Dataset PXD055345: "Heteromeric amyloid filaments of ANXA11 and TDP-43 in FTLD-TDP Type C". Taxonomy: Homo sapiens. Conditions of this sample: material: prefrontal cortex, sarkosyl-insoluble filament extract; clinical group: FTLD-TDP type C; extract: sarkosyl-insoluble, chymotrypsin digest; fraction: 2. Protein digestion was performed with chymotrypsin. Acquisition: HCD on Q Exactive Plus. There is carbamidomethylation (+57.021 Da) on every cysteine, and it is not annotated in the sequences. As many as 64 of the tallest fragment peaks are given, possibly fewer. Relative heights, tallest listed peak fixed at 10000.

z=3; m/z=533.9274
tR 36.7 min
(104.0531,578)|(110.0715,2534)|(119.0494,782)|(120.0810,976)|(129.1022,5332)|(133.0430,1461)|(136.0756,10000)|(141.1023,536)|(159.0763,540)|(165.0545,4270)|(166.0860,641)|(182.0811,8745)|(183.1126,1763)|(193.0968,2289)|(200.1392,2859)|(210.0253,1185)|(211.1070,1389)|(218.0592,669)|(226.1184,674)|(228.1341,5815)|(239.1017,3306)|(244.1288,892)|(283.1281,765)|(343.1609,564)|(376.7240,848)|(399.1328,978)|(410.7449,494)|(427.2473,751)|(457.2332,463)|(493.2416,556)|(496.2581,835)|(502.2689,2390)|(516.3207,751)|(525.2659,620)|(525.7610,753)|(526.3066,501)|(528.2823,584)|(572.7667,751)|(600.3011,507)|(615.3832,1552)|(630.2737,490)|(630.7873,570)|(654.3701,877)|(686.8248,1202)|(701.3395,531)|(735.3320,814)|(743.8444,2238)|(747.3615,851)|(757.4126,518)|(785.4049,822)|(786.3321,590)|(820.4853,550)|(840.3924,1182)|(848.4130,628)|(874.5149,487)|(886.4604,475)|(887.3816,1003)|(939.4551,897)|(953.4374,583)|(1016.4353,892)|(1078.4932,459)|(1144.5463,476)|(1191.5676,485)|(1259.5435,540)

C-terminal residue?
That is tyrosine (Y).

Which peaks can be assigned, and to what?
182.08 y1, 239.10 y2, 399.13 y3, 887.38 y8, 1016.44 y9, 572.77 y10^2, 1259.54 y11, 630.27 y11^2, 686.82 y12^2, 743.84 y13^2, 228.13 b2, 735.33 y13-NH3^2, 211.11 b2-NH3, 701.34 b13-NH3^2, 200.14 a2, 159.08 int TG, 218.06 int CG, 244.13 int DK, 343.16 int NLD, 133.04 immonium C(cam), 136.08 immonium Y

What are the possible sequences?
* INLDKETKTGTCGY	almost certain, 99%

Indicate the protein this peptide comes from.
NADH dehydrogenase [ubiquinone] iron-sulfur protein 6, mitochondrial (NDUFS6, O75380), residues 101 to 114.

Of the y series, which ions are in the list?
y1, y2, y3, y8, y9, y10, y11, y12 and y13.